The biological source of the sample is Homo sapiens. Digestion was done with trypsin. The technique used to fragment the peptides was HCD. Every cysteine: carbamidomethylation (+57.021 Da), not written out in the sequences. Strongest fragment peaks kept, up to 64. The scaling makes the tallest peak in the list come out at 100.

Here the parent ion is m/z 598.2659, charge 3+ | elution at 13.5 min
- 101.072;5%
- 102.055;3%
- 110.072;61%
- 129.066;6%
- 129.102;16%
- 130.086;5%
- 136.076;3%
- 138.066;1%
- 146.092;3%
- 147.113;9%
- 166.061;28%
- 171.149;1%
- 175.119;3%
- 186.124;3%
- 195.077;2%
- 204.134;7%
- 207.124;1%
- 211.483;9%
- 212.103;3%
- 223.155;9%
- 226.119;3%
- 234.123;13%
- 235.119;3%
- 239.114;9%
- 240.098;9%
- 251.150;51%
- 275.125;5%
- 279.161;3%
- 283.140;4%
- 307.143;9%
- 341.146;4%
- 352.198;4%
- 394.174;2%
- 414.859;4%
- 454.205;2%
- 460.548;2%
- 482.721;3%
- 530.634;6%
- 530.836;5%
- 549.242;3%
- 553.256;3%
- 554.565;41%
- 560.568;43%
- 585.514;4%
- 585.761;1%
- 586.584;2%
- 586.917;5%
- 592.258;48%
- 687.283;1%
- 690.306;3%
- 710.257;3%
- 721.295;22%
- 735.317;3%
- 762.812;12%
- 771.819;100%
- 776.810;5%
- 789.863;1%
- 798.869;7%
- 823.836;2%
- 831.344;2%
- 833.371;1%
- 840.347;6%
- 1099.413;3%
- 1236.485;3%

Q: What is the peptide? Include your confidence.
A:
* IHTGERPYECGECGK 0.99

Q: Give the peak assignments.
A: 147.113 y1; 204.134 y2; 710.257 y6; 1099.413 y9; 721.295 y12²⁺; 771.819 y13²⁺; 840.347 y14²⁺; 560.568 y14³⁺; 251.150 b2; 352.198 b3; 823.836 b14²⁺; 129.102 y1-H2O; 130.086 y1-NH3; 186.124 y2-H2O; 762.812 y13-H2O²⁺; 831.344 y14-H2O²⁺; 223.155 a2; 592.258 prec-H2O³⁺; 239.114 int HT; 102.055 Imm-E; 110.072 Imm-H; 136.076 Imm-Y